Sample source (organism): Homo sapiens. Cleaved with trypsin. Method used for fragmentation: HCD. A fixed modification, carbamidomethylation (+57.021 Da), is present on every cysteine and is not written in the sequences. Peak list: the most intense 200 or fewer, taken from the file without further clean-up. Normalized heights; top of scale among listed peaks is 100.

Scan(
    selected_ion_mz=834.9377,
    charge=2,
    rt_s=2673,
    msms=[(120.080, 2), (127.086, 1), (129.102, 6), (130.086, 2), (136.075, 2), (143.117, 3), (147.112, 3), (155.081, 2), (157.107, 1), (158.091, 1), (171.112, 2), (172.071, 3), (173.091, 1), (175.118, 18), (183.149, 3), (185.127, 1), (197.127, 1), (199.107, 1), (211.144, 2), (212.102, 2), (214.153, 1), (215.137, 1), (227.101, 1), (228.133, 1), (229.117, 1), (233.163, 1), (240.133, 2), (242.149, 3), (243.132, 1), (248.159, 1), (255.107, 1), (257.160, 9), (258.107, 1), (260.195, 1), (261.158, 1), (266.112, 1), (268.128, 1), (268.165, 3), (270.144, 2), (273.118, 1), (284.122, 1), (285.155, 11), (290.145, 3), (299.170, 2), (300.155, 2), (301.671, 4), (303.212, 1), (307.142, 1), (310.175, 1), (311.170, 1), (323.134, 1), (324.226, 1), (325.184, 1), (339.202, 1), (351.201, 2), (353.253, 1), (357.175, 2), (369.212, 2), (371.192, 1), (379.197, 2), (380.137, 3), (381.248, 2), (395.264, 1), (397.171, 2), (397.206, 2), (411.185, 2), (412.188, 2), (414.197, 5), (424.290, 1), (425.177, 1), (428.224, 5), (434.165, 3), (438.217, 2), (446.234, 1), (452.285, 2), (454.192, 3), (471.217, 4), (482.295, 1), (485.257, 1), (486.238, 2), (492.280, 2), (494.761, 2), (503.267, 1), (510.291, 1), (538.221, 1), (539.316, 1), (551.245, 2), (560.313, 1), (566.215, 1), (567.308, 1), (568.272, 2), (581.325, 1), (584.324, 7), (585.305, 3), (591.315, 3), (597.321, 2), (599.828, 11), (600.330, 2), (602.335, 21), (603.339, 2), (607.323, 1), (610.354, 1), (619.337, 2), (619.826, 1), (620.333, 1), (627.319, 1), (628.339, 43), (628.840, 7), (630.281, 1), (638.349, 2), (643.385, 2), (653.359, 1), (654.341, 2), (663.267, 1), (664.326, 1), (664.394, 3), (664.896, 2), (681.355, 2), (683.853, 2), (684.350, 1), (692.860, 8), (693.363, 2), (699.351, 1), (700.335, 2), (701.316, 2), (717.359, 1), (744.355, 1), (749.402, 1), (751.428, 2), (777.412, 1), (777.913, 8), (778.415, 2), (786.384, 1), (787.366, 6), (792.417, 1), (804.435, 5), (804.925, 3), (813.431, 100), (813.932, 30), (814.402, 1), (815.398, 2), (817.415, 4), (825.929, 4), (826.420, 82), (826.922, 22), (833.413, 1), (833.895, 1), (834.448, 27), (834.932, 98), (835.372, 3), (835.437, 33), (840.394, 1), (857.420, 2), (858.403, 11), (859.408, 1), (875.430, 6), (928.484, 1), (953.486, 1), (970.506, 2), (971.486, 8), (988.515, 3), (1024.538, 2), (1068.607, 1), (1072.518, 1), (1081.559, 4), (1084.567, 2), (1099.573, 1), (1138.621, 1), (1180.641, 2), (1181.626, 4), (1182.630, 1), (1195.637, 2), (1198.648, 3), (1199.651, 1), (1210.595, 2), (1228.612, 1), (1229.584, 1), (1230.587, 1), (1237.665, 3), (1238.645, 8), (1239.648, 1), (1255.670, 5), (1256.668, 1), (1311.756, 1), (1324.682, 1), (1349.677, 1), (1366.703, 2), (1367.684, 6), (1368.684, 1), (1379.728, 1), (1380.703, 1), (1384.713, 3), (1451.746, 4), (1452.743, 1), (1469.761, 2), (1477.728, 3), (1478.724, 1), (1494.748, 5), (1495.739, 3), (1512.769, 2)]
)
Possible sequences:
1. [Carbamyl]-AGIEGPLLASDVGRDR (high)
PTMs: carbamylation on the N-terminus
Formula: C69H117N23O25
Monoisotopic mass: 1667.8591 Da
Mass error: +1.0 ppm
Matched intensity: 64%
Protein's organism: Homo sapiens
Stretches of unproven order: A9-S10, G13-R14
Fragment matches: 175.12: y1 | 290.15: y2 | 503.27: y4 | 602.34: y5 | 717.36: y6 | 875.43: y8 | 438.22: y8++ | 988.52: y9 | 494.76: y9++ | 1198.65: y11 | 599.83: y11++ | 1255.67: y12 | 628.34: y12++ | 1384.71: y13 | 692.86: y13++ | 749.40: y14++ | 777.91: y15++ | 172.07: b2 | 285.16: b3 | 414.20: b4 | 471.22: b5 | 568.27: b6 | 681.36: b7 | 1379.73: b14 | 1494.75: b15 | 157.11: y1-H2O | 158.09: y1-NH3 | 273.12: y2-NH3 | 485.26: y4-H2O | 486.24: y4-NH3 | 584.32: y5-H2O | 585.31: y5-NH3 | 699.35: y6-H2O | 700.34: y6-NH3 | 786.38: y7-H2O | 787.37: y7-NH3 | 857.42: y8-H2O | 858.40: y8-NH3 | 970.51: y9-H2O | 971.49: y9-NH3 | 1084.57: y10-NH3 | 1180.64: y11-H2O | 1181.63: y11-NH3 | 591.32: y11-NH3++ | 1237.67: y12-H2O | 1238.65: y12-NH3 | 619.34: y12-H2O++ | 619.83: y12-NH3++ | 1366.70: y13-H2O | 1367.68: y13-NH3 | 683.85: y13-H2O++ | 1477.73: b15-NH3 | 257.16: a3 | 653.36: a7 | 825.93: parent-H2O++ | 826.42: parent-NH3++ | 834.93: parent++ | 127.09: int. GP-CO | 143.12: int. GI-CO | 155.08: int. GP | 171.11: int. GI | 183.15: int. PL-CO | 185.13: int. LA | 211.14: int. PL | 215.14: int. IE-CO | 243.13: int. IE | 266.11: int. EGP-H2O | 268.17: int. GPL | 284.12: int. EGP | 300.16: int. GIE | 324.23: int. PLL | 357.18: int. GIEG | 381.25: int. GPLL | 395.26: int. PLLA | 397.21: int. IEGP | 428.22: int. DVGR | 482.30: int. PLLAS | 597.32: int. PLLASD | 600.33: y11++ iso1 | 603.34: y5 iso1 | 620.33: y12-NH3++ iso1 | 628.84: y12++ iso1 | 684.35: y13-H2O++ iso1 | 693.36: y13++ iso1 | 778.42: y15++ iso1 | 826.92: parent-NH3++ iso1 | 835.44: parent++ iso1 | 859.41: y8-NH3 iso1 | 1182.63: y11-NH3 iso1 | 1199.65: y11 iso1 | 1239.65: y12-NH3 iso1 | 1256.67: y12 iso1 | 1368.68: y13-NH3 iso1 | 1478.72: b15-NH3 iso1 | 1495.74: b15 iso1